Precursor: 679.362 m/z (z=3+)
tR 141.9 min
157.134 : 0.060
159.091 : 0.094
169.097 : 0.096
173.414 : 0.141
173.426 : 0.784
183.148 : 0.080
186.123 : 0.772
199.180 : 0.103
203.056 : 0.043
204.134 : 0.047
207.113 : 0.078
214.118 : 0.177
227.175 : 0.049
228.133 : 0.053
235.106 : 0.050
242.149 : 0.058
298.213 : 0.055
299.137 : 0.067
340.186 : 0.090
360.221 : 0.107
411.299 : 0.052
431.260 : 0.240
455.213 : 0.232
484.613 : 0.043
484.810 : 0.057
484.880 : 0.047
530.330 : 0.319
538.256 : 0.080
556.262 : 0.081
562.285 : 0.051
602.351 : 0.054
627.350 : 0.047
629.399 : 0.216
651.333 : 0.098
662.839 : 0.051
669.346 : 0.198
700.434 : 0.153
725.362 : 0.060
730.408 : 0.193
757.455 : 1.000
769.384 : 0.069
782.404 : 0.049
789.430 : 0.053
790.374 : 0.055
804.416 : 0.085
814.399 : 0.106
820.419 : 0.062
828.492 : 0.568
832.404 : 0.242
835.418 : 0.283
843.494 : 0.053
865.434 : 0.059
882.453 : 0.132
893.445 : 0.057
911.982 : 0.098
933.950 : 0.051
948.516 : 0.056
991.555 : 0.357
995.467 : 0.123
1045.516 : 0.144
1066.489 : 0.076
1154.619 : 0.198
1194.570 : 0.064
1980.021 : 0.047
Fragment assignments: 186.123: a2 | 207.113: internal YA-CO | 214.118: b2 | 228.133: internal GAV | 235.106: internal YA | 340.186: internal PLE | 360.221: y4 | 431.260: y5 | 455.213: internal PLED | 530.330: y6 | 556.262: internal PLEDT | 629.399: y7 | 669.346: internal PLEDTL | 700.434: y8 | 757.455: y9 | 828.492: y10 | 865.434: b8-NH3 | 882.453: b8 | 911.982: y18^2+ | 991.555: y11 | 1045.516: b9 | 1154.619: y12
Top hit: NVPLEDTLYYAGAVVAGGVK
Confidence in the match: confident
Also possible: none close
Calculated monoisotopic mass: 2035.0626 Da | Protein match: 2-dehydro-3-deoxyphosphogluconate aldolase/4-hydroxy-2-oxoglutarate aldolase (eda, C0CXB0) | Location: 28-47 | Neutral mass: 2035.064 Da | Order taken from the database: N1-V2, P3-L8, G17-K20

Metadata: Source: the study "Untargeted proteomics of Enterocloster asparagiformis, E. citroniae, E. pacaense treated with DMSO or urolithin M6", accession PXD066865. Experimental condition: material: cell lysate; treatment: vehicle (DMSO); time: 4 h. Proteins were digested with trypsin. The mass spectrometer was Orbitrap Fusion.